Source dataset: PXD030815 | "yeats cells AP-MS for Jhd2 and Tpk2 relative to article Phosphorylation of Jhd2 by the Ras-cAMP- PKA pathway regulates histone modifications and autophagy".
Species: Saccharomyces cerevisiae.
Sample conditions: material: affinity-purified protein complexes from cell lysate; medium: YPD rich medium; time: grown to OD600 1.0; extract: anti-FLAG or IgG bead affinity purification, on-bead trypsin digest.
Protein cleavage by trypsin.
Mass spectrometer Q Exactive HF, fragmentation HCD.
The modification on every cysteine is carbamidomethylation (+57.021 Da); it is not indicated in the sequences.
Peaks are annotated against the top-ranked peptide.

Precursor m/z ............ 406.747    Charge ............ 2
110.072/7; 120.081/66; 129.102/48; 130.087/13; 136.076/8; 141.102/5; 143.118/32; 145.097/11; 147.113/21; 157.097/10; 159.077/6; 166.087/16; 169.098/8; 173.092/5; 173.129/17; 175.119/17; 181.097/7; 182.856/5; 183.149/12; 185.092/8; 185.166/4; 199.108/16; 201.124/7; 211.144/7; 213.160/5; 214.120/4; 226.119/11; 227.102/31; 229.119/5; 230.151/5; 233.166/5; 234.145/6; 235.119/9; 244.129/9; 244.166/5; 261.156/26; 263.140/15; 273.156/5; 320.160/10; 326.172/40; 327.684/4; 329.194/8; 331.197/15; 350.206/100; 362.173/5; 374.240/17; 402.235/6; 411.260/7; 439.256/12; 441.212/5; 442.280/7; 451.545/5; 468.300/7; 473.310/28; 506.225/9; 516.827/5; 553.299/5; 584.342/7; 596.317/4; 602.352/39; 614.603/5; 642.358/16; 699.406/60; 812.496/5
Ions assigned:
mz,ion
147.113,y_1 +K
261.156,y_2 +N
374.240,y_3 +I
473.310,y_4 +V
602.352,y_5 +E
699.406,y_6 +P
350.206,y_6++
211.144,b_2 +IP
439.256,b_4 +EV
129.102,y_1-H2O
130.087,y_1-NH3
244.129,y_2-NH3
584.342,y_5-H2O
183.149,a_2
411.260,a_4
326.172,int(PEV)
553.299,int(PEVIN)
Best match: IPEVINK
Posterior probability: 98%
Also possible: none close
Modified residues: none
Explained intensity: 49%
Measured neutral mass: 811.479 Da
Peptide ends: one end was not made by the enzyme
Order not shown by the fragments: none